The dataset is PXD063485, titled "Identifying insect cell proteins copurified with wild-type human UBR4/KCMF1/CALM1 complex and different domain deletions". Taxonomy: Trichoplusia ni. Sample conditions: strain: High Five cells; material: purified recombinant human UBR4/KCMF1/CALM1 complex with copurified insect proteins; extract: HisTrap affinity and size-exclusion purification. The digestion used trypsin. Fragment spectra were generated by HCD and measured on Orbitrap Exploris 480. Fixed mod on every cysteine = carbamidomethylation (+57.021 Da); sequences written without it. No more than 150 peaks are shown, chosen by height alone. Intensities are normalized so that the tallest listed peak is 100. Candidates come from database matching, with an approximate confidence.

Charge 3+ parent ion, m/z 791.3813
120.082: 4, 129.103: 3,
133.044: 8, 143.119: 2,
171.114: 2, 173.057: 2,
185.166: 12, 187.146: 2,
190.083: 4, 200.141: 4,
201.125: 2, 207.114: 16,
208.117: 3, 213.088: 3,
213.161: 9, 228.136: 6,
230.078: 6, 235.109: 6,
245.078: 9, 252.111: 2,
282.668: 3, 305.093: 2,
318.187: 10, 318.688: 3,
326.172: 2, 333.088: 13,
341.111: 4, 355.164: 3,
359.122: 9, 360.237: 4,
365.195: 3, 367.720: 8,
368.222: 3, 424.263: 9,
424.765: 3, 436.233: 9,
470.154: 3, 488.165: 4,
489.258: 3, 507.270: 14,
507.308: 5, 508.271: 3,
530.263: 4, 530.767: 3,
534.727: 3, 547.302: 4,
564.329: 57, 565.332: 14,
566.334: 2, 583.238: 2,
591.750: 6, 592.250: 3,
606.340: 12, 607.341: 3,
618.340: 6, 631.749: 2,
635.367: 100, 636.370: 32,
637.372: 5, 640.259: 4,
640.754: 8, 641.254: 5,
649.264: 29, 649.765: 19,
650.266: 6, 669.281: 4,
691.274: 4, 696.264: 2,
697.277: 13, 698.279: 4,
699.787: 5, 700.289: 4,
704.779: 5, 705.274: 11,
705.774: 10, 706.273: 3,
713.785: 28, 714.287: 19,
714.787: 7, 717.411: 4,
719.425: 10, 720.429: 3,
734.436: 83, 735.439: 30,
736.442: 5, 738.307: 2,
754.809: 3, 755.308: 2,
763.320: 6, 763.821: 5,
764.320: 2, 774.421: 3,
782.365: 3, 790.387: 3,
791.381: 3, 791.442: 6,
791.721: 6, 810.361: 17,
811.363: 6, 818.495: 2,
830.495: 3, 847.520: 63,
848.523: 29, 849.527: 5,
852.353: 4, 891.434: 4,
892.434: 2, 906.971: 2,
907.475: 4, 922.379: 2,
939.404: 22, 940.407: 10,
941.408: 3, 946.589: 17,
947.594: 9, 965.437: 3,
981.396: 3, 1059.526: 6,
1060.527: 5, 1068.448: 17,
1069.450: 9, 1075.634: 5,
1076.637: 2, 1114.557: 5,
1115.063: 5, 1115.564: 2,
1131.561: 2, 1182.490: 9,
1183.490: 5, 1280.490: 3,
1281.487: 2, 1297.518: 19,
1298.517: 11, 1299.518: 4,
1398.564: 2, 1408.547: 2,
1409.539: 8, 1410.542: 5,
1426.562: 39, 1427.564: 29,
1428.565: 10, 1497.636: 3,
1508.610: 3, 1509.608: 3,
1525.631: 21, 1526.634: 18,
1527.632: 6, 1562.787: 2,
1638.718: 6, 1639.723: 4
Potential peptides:
1) DGCLNHIEENDEVLVAGFGRK 99%
Mass error: -0.2 ppm
Matched intensity: 86%
Species: Trichoplusia ni
Order not fixed by the main ion series: D1-G2, L4-N5, G19-K21
Fragment matches:
120.082 imm(F)
129.103 y1-H2O
133.044 imm(C(cam))
143.119 int. VA-CO
171.114 int. VA
173.057 b2
185.166 int. VL-CO
200.141 int. LN-CO
213.161 int. VL
228.136 int. LN
230.078 int. ND
245.078 int. DE
252.111 int. NH
282.668 y5 2+
305.093 a3
318.187 y6 2+
318.688 y6 2+ 13C
333.088 b3
341.111 int. END-H2O
359.122 int. END
360.237 y3
365.195 int. LNH
367.720 y7 2+
368.222 y7 2+ 13C
424.263 y8 2+
424.765 y8 2+ 13C
488.165 int. EEND
507.308 y4
534.727 b9 2+
547.302 y5-NH3
564.329 y5
565.332 y5 13C
566.334 y5 13C2
583.238 b10-NH3 2+
591.750 b10 2+
592.250 b10 2+ 13C
618.340 y6-NH3
635.367 y6
636.370 y6 13C
637.372 y6 13C2
640.259 b11-H2O 2+
640.754 b11-NH3 2+
641.254 b11-NH3 2+ 13C
649.264 b11 2+
649.765 b11 2+ 13C
650.266 b11 2+ 13C2
669.281 a6
697.277 b6
698.279 b6 13C
704.779 b12-H2O 2+
705.274 b12-NH3 2+
705.774 b12-NH3 2+ 13C
706.273 b12-NH3 2+ 13C2
713.785 b12 2+
714.287 b12 2+ 13C
714.787 b12 2+ 13C2
717.411 y7-NH3
734.436 y7
735.439 y7 13C
736.442 y7 13C2
754.809 b13-NH3 2+
755.308 b13-NH3 2+ 13C
763.320 b13 2+
763.821 b13 2+ 13C
764.320 b13 2+ 13C2
782.365 a7
791.381 precursor 3+
791.721 precursor 3+ 13C
810.361 b7
811.363 b7 13C
830.495 y8-NH3
847.520 y8
848.523 y8 13C
849.527 y8 13C2
906.971 y16 2+
907.475 y16 2+ 13C
922.379 b8-NH3
939.404 b8
940.407 b8 13C
941.408 b8 13C2
946.589 y9
947.594 y9 13C
1068.448 b9
1069.450 b9 13C
1075.634 y10
1076.637 y10 13C
1182.490 b10
1183.490 b10 13C
1280.490 b11-NH3
1281.487 b11-NH3 13C
1297.518 b11
1298.517 b11 13C
1299.518 b11 13C2
1398.564 a12
1408.547 b12-H2O
1409.539 b12-NH3
1410.542 b12-NH3 13C
1426.562 b12
1427.564 b12 13C
1428.565 b12 13C2
1497.636 a13
1508.610 b13-NH3
1509.608 b13-NH3 13C
1525.631 b13
1526.634 b13 13C
1527.632 b13 13C2
1562.787 y14
1638.718 b14
1639.723 b14 13C